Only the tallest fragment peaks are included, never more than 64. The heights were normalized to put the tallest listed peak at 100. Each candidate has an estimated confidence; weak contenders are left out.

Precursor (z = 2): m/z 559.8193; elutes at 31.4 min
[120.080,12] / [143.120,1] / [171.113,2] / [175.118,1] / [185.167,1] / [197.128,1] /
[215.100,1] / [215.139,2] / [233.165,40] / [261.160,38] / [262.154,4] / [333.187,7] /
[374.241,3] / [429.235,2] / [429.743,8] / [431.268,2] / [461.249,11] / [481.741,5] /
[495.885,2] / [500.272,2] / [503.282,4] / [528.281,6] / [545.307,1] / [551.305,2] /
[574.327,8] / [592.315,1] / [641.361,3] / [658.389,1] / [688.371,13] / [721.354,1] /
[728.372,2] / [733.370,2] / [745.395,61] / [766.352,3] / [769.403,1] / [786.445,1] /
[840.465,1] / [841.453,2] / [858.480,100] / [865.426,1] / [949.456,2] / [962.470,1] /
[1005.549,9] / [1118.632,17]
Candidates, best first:
1. LFLGNLQASR: confident, 99%
Mods: none; Molecular formula: C50H83N15O14; Calculated monoisotopic mass: 1117.6244 Da; Mass error: -0.3 ppm; Bond coverage: 9 of 9; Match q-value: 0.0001
Identified fragments:
y8 858.480
y7 745.395
a2 233.165
b2 261.160
parent 1118.632
y6 688.371
imm. F 120.080
y4 461.249
y9 1005.549
y5 574.327
y8 2+ 429.743
y3 333.187
b5-NH3 528.281
y9 2+ 503.282
y2 262.154
b3 374.241
b6-NH3 641.361
y8-NH3 841.453
int. LG 171.113
parent-NH3 2+ 551.305
y7-NH3 728.372
b4 431.268
b5 545.307
b6 658.389
b8-NH3 840.465
y1 175.118
int. LG-CO 143.120
b7 786.445

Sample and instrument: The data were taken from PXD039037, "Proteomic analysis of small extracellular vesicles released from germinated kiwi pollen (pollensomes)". Origin (species): Actinidia chinensis. Experimental condition: material: extracellular vesicles from pollen; treatment: germinated pollen; medium: germination medium (10% sucrose, boric acid, calcium nitrate). The digestion used trypsin. Instrument: TripleTOF 6600.